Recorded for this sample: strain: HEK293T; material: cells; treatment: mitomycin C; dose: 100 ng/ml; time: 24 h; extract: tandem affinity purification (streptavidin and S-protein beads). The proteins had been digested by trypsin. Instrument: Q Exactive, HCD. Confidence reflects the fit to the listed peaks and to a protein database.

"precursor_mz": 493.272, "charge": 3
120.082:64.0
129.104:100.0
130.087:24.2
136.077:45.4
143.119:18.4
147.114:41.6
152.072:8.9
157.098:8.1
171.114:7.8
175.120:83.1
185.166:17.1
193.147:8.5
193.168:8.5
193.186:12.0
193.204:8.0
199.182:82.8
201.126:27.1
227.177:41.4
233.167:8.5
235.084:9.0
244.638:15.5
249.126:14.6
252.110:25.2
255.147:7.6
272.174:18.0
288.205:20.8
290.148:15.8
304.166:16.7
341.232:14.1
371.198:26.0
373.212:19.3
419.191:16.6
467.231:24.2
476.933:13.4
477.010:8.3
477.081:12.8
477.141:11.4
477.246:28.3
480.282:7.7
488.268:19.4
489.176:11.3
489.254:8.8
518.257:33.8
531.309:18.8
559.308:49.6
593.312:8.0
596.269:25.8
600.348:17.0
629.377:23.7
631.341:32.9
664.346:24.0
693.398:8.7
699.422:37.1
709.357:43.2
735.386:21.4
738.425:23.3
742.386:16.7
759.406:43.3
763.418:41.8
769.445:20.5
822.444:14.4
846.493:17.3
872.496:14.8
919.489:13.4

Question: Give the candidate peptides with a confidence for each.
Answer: RIAM(+15.99)APLLEYER (firm)

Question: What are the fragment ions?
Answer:
mz,ion
175.120,y1
304.166,y2
467.231,y3
596.269,y4
709.357,y5
822.444,y6
919.489,y7
341.232,b3
488.268,b4
244.638,b4 2+
559.308,b5
769.445,b7
531.309,a5
136.077,imm(Y)
Probable co-eluting peptide: LLQLVEDR (2+, m/z 493.29): b2 227.177, y2 290.148, y3 419.191, y4 518.257, y5 631.341, y6 759.406, y7 872.496